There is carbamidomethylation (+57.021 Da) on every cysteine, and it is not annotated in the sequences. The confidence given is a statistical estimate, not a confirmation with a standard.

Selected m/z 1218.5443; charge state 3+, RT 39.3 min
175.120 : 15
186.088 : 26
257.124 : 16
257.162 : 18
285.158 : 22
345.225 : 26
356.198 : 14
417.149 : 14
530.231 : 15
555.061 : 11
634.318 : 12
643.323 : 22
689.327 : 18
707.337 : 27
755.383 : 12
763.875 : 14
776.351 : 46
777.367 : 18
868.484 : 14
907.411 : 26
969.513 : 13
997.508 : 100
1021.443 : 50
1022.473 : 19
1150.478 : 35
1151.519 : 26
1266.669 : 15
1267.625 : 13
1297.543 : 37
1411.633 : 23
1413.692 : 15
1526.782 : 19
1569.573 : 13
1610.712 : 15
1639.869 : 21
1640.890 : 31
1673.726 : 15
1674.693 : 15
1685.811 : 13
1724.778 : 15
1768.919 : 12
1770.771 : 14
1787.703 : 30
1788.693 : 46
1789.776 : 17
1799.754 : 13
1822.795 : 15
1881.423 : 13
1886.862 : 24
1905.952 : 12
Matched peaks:
  175.12 y1
  186.09 b3
  257.16 y2-NH3
  285.16 b4
  345.23 y3
  356.20 b5
  417.15 PGDM(ox) internal
  530.23 PGDM(ox)L internal
  689.33 y6
  707.34 b15^2+
  755.38 b9
  763.88 b16^2+
  776.35 y7
  907.41 y8
  969.51 a11
  997.51 b11
  1021.44 y9
  1150.48 y10
  1297.54 y11
  1787.70 y15
  1788.69 y15 13C
  1789.78 y33-H2O^2+
Proposed peptide: GGAVAADGRIEPGDM(ox)LLQVNDM(ox)NFENMSNDDAVR
How sure: very likely
Mods: oxidation on M15 and oxidation on M22 | Elemental formula: C148H237N45O57S3 | Intensity explained: 57% | Bonds covered: 16 of 33 | Precursor neutral mass: 3652.611 Da

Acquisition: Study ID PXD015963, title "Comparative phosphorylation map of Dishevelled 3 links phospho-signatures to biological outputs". The analysed material came from Homo sapiens. FLAG-DVL3 immunoprecipitation, SDS-PAGE band excision, trypsin then chymotrypsin in-gel digestion; 1/10 analysed directly, 9/10 TiO2 phosphopeptide enriched; nanoLC C18 65 min gradient, Orbitrap Elite top10 DDA with HCD. The sample: strain: HEK293T; material: cells, anti-FLAG immunoprecipitate (DVL3 gel band); genotype: FLAG-DVL3 overexpression; treatment: CK2α co-expression; extract: TiO2 phosphopeptide enrichment. Digestion protease: trypsin. Data were collected with HCD fragmentation on LTQ Orbitrap Elite.